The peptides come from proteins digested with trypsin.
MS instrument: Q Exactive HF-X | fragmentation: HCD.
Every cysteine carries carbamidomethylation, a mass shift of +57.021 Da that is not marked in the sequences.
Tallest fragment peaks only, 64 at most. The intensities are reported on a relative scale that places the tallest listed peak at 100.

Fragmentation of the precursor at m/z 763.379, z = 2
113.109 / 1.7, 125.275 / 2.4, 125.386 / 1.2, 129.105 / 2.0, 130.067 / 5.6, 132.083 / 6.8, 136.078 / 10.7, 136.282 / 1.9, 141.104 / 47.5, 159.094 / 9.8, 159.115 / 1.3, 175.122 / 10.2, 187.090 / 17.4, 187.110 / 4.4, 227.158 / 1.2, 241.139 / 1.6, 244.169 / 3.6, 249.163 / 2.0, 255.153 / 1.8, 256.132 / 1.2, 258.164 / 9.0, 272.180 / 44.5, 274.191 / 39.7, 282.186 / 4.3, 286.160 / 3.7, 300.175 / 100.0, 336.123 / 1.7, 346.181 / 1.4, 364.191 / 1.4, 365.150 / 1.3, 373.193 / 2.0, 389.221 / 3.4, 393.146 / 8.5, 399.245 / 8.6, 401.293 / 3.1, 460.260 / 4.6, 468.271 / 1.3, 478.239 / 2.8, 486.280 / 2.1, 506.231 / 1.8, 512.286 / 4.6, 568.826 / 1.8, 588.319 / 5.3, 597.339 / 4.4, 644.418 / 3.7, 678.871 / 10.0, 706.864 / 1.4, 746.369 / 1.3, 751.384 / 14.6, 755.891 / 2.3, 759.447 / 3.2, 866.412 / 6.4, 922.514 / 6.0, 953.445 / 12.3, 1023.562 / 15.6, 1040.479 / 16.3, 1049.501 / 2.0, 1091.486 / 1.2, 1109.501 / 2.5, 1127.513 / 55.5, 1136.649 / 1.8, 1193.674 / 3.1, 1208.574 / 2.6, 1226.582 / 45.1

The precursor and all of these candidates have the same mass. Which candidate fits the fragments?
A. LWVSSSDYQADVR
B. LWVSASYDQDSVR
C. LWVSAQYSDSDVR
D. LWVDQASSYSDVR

(A)
Ion types: b and y; matched: 14 for A, 8 for B, 9 for C and 7 for D.

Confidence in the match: almost certain, 99%
Fragment matches: immonium Y (136.08), immonium W (159.09), int VS-CO (159.12), y1 (175.12), int VS (187.11), int WV-CO (258.16), a2 (272.18), y2 (274.19), int WV (286.16), b2 (300.18), int WVS (373.19), y3 (389.22), b3 (399.25), y4 (460.26), b4-H2O (468.27), b4 (486.28), y5 (588.32), y6 (751.38), y7 (866.41), y8 (953.45), y9 (1040.48), y10-H2O (1109.50), y10 (1127.51), y11-H2O (1208.57), y11 (1226.58)